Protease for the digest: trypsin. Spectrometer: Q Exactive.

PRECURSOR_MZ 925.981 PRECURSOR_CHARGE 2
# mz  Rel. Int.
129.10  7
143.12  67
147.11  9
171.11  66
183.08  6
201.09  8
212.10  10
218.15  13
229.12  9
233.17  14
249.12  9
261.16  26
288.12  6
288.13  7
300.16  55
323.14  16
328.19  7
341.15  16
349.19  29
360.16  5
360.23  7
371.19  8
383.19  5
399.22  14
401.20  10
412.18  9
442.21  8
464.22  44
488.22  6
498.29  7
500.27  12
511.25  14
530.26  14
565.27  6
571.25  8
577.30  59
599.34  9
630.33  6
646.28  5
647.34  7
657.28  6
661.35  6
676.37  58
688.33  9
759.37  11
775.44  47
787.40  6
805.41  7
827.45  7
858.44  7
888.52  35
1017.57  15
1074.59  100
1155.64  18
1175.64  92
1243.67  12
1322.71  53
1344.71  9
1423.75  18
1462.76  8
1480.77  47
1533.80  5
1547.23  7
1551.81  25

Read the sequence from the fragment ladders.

The neutral mass calculated from the precursor m/z 925.981 and charge 2+ is 1849.947 Da.

y-ion series, C-terminus onward, starting at 19.018 (water plus a proton):
y1 147.11: +128.09 = K
y2 218.15: +71.04 = A
y3 349.19: +131.04 = M
y4 464.22: +115.03 = D
y5 577.30: +113.08 = L/I
y6 676.37: +99.07 = V
y7 775.44: +99.07 = V
y8 888.52: +113.08 = L/I
y9 1017.57: +129.05 = E
y10 1074.59: +57.02 = G
y11 1175.64: +101.05 = T
y12 1322.71: +147.07 = F
y13 1423.75: +101.04 = T
y14 1480.77: +57.02 = G
y15 1551.81: +71.04 = A
Mass difference, last y ion to MH+: 299.14 = a gap consistent with L/I + W

b ladder, starting at 1.007 for a proton, read from the N-terminus:
b2 171.11: +170.10 = a gap consistent with A + V, or G + L/I
b3 300.16: +129.05 = E
b4 371.19: +71.03 = A

Partial sequence: <170.10>EAGTFTGELVVLDMAK. Leu and Ile weigh the same, so both are written L.

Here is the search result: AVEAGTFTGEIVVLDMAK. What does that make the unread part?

170.10 = AV (calculated 170.106)
Total: 1849.950 Da calculated, 1849.947 Da from the precursor.

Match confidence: 0.99
Peak identities:
| m/z | ion |
|---|---|
| 129.10 | y1-H2O |
| 143.12 | a2 |
| 147.11 | y1 |
| 171.11 | b2 |
| 183.08 | internal-EA-H2O |
| 201.09 | internal-EA |
| 218.15 | y2 |
| 229.12 | internal-VE |
| 249.12 | internal-TF |
| 288.12 | internal-TGE |
| 300.16 | b3 |
| 328.19 | internal-VLD |
| 349.19 | y3 |
| 360.16 | internal-LDM |
| 371.19 | b4 |
| 399.22 | internal-GEIV |
| 401.20 | internal-TGEI |
| 464.22 | y4 |
| 511.25 | b6-H2O |
| 577.30 | y5 |
| 676.37 | y6 |
| 759.37 | b8-H2O |
| 775.44 | y7 |
| 888.52 | y8 |
| 1017.57 | y9 |
| 1074.59 | y10 |
| 1175.64 | y11 |
| 1322.71 | y12 |
| 1423.75 | y13 |
| 1462.76 | y14-H2O |
| 1480.77 | y14 |
| 1533.80 | y15-H2O |
| 1551.81 | y15 |